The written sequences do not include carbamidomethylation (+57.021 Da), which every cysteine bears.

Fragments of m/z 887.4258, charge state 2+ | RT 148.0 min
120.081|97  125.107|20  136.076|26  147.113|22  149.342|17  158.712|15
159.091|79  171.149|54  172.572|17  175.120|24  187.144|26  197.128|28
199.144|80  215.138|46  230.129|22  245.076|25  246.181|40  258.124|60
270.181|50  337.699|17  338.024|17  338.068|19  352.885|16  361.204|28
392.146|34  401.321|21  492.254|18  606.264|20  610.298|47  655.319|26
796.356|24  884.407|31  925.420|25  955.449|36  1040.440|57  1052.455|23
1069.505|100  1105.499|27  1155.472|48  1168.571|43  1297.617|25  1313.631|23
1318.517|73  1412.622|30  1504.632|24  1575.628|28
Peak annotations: 147.113 (y1); 246.181 (y2); 361.204 (y3); 492.254 (y4); 655.319 (y5); 884.407 (y7); 955.449 (y8); 1069.505 (y9); 1168.571 (y10); 1297.617 (y11); 1412.622 (y12); 215.138 (b2); 1052.455 (y9-NH3); 197.128 (b2-H2O); 187.144 (a2); 392.146 (internal FDE); 120.081 (imm(F)); 136.076 (imm(Y))
Top hit: LTFDEVNAQTYMDVK [high]
Modified residues: none; Calculated monoisotopic mass: 1772.8291 Da; Error: +4.5 ppm; Observed mass: 1772.837 Da

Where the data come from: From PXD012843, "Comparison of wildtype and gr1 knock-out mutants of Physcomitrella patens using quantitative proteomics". The sample is from Physcomitrium patens. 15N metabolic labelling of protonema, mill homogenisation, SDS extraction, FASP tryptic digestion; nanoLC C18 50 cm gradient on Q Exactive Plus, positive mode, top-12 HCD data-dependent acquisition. Conditions of this sample: material: protonema; treatment: low light; mixed genotypes: wild type background (plastid roGFP2 sensor line) and gr1 knockout. The digest was prepared with trypsin. For these spectra the fragmentation method was HCD.